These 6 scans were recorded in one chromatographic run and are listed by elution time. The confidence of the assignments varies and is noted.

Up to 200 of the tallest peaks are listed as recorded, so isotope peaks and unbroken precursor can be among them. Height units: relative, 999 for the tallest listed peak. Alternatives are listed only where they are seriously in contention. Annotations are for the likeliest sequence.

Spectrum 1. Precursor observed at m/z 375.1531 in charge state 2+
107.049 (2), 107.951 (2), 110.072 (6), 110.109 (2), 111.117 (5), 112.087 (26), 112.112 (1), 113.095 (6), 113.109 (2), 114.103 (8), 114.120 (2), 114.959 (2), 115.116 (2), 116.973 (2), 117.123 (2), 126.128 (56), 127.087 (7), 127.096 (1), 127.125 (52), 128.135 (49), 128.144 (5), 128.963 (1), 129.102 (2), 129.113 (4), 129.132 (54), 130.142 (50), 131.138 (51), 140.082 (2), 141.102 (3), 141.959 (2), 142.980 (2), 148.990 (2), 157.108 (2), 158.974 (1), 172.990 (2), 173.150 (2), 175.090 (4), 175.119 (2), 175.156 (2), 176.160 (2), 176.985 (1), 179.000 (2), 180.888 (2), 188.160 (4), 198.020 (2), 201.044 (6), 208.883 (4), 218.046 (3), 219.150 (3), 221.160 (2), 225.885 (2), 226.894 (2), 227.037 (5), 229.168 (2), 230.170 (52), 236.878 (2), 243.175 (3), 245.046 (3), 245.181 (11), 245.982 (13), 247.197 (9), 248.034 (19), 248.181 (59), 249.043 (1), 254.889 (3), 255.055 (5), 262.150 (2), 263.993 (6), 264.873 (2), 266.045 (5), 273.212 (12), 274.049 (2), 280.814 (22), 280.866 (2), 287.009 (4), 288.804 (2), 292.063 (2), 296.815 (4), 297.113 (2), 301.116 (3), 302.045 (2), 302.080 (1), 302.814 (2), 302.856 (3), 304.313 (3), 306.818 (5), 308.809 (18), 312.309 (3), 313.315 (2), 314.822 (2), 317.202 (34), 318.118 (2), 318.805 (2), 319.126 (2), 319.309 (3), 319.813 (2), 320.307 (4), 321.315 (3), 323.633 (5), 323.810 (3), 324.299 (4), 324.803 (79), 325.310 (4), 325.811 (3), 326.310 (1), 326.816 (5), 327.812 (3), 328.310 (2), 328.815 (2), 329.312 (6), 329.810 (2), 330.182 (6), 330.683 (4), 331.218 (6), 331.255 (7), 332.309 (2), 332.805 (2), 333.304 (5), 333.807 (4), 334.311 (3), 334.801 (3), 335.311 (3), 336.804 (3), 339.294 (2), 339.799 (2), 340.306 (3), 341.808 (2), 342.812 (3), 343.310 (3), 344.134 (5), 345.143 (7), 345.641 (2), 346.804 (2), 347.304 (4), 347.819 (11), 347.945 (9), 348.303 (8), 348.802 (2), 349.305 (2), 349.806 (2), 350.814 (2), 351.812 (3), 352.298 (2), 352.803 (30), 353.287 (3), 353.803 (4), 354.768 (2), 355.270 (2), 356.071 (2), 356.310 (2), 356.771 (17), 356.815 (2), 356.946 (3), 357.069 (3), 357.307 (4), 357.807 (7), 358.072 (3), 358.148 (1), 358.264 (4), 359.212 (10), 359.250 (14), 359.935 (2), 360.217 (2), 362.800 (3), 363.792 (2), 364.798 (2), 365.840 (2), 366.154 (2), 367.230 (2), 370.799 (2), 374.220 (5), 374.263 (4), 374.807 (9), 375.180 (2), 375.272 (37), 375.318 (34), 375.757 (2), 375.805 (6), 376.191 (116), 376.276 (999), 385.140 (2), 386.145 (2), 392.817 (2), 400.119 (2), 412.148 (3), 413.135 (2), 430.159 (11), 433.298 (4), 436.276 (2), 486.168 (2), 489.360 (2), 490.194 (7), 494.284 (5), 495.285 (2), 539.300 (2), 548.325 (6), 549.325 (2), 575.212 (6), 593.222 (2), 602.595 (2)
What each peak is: no assignments
Candidate peptides: unidentified

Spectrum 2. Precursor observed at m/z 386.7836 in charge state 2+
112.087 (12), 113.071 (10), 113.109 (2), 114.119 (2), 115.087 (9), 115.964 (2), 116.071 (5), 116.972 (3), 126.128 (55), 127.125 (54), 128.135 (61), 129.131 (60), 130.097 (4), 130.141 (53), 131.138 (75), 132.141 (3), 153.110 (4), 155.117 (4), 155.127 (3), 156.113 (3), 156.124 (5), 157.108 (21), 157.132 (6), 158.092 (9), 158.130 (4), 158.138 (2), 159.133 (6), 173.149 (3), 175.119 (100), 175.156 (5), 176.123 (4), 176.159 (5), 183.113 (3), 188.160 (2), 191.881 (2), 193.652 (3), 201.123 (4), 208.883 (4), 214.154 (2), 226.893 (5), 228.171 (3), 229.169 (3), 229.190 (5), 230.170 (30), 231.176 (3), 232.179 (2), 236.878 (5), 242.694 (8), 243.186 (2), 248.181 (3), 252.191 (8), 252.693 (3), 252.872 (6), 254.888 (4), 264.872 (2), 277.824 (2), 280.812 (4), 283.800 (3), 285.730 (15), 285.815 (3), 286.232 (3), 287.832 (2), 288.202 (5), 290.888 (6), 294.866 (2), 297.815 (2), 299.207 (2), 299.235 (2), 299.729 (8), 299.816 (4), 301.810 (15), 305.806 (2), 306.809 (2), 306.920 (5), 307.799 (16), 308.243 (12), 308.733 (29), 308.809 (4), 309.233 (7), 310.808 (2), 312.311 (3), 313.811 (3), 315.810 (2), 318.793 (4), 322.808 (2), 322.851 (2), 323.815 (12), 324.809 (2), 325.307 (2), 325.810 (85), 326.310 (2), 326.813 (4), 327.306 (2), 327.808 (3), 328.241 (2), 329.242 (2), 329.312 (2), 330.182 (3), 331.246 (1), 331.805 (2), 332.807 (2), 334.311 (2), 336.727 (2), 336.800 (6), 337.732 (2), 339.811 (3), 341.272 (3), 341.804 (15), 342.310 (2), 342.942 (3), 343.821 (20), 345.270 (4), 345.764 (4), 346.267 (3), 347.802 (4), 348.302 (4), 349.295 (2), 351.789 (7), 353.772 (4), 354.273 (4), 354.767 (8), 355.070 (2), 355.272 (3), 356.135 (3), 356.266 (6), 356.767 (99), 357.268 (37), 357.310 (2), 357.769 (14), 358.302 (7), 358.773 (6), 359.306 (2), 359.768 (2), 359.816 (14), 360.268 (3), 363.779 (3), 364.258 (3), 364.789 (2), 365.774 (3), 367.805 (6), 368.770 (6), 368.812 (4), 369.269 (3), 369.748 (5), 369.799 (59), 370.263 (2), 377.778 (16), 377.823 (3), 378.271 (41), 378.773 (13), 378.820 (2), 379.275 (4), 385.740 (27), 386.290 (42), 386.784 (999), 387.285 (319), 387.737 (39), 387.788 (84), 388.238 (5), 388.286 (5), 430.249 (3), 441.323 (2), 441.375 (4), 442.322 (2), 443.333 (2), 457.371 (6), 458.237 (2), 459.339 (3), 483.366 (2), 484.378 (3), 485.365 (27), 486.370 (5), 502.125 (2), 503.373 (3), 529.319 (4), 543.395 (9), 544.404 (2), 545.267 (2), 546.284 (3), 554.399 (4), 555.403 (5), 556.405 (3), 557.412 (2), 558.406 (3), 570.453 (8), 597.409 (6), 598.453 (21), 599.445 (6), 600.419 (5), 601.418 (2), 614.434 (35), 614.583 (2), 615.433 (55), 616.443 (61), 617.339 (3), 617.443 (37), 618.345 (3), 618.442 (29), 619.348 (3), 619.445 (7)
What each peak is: no assignments
Candidate peptides: not identified

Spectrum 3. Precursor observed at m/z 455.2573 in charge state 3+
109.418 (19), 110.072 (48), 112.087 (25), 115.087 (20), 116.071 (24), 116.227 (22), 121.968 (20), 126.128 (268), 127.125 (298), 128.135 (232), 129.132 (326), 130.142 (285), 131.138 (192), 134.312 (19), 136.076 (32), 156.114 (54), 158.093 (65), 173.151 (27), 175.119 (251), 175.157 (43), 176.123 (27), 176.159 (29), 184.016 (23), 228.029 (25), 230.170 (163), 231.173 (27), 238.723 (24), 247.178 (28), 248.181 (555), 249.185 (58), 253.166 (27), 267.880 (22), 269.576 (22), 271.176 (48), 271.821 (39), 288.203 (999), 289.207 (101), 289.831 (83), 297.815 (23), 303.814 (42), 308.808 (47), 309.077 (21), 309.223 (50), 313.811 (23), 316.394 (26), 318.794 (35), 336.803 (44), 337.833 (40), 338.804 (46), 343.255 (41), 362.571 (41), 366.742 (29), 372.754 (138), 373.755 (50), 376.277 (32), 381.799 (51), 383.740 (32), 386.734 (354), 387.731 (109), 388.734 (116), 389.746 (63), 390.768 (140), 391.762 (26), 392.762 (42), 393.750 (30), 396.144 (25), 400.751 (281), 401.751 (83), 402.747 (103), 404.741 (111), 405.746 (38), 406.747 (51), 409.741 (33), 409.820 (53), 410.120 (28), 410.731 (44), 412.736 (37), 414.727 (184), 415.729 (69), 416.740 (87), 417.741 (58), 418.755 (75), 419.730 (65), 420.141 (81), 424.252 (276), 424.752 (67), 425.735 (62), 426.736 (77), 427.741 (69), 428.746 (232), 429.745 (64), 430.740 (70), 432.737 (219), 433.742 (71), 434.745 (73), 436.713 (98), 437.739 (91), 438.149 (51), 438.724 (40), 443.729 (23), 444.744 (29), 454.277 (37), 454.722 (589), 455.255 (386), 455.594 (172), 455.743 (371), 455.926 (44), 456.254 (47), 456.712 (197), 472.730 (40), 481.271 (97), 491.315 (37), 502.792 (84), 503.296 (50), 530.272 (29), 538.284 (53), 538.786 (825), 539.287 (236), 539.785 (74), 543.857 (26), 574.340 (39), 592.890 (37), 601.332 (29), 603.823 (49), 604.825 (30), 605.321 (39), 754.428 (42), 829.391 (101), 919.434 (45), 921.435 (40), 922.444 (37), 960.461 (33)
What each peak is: no assignments
Candidate peptides: no peptide assigned

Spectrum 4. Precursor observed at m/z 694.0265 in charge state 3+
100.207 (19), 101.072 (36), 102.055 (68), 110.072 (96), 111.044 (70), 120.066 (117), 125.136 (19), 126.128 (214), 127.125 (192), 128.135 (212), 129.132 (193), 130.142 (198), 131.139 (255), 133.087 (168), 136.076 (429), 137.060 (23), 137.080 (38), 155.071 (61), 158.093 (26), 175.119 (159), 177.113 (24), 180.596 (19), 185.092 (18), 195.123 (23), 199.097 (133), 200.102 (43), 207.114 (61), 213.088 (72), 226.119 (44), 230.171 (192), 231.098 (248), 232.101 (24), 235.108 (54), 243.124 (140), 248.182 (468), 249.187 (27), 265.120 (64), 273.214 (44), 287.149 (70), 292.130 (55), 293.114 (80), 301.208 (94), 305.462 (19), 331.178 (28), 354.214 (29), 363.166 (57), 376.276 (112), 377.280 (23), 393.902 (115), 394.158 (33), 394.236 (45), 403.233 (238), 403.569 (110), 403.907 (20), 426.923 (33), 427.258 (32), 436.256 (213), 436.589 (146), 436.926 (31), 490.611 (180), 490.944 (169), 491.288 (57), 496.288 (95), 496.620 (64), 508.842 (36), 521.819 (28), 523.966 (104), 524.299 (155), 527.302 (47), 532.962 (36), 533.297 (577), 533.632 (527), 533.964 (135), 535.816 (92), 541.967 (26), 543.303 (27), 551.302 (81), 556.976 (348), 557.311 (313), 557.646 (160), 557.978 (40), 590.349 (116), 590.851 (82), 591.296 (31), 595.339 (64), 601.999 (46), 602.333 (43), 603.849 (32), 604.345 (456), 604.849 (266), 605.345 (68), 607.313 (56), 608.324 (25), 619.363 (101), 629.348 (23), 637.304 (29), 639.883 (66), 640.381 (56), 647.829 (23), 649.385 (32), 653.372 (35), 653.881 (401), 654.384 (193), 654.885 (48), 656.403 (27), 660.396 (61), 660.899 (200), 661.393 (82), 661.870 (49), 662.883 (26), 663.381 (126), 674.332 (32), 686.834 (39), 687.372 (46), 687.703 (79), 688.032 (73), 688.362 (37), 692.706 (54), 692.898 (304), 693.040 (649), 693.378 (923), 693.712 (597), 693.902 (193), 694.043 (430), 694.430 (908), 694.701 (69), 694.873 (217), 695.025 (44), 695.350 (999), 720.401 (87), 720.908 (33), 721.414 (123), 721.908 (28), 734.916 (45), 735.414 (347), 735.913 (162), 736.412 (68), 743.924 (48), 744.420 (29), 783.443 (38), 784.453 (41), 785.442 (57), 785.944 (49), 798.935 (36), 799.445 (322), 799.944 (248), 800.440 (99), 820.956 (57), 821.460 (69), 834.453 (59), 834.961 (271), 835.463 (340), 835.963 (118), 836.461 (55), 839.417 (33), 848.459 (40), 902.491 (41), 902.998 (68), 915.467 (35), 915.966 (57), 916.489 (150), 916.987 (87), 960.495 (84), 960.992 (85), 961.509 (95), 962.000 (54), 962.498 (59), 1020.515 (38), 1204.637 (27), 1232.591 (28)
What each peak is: no assignments
Candidate peptides: none found

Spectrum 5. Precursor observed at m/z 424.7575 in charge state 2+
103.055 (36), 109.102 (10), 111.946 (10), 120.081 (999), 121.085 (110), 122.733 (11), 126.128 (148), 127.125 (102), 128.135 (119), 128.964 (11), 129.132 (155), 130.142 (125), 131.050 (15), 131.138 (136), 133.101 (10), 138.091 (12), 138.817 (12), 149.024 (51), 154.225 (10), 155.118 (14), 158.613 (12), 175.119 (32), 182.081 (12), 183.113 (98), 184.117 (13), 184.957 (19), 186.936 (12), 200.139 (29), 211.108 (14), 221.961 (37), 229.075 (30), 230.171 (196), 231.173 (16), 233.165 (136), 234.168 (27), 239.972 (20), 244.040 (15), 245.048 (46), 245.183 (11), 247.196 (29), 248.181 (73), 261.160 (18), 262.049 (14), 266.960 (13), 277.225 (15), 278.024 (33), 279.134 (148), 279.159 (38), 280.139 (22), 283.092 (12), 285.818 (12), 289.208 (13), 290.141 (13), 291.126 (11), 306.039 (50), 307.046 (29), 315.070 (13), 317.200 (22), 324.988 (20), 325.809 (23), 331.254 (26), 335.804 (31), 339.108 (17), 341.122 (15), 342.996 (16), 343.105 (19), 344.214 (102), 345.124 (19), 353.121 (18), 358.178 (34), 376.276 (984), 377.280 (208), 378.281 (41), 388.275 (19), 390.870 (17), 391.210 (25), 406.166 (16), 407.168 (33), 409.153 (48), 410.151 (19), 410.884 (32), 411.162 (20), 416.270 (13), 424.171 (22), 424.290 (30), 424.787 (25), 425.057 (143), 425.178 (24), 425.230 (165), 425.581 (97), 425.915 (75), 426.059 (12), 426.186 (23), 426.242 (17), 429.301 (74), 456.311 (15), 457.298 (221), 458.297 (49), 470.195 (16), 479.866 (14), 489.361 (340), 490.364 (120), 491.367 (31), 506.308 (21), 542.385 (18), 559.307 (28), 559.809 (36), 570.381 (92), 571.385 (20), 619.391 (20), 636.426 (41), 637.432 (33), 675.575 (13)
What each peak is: no assignments
Candidate peptides: unknown

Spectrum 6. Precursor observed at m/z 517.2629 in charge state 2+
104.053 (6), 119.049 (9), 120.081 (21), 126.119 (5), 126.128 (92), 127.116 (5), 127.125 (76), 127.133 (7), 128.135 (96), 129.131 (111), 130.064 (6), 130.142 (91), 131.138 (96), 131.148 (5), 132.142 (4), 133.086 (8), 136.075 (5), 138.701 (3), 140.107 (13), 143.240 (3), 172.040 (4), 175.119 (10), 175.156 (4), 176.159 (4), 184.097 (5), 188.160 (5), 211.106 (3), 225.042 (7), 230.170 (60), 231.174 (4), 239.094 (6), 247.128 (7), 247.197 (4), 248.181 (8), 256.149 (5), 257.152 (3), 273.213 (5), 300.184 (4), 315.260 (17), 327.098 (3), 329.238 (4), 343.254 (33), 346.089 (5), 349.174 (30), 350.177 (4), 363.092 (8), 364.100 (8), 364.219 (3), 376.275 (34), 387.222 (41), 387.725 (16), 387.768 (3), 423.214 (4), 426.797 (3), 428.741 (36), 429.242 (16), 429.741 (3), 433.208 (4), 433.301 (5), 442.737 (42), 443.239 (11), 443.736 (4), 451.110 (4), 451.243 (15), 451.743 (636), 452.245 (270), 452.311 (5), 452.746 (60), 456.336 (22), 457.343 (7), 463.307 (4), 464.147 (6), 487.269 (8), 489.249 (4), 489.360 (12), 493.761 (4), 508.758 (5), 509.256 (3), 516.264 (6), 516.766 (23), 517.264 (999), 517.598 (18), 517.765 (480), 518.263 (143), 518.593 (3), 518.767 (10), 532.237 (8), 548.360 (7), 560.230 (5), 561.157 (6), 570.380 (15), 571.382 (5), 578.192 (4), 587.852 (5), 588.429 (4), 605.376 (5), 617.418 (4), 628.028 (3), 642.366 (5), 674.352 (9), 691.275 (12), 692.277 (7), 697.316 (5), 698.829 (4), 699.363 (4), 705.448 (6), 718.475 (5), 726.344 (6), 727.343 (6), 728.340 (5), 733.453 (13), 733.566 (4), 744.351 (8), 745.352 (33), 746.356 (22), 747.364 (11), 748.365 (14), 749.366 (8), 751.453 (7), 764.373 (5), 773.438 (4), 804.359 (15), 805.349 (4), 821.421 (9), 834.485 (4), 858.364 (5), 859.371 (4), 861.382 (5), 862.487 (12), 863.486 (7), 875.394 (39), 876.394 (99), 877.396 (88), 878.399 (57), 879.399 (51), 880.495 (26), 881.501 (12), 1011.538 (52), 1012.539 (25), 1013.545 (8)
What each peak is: no assignments
Candidate peptides: no reliable match

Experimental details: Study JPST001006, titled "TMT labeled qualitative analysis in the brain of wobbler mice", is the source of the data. Sampled organism(s): Mus musculus. Sample details: material: brain; tmt mix: wobbler and wild type; fraction: 12. The digestion used trypsin. Source instrument: Q Exactive.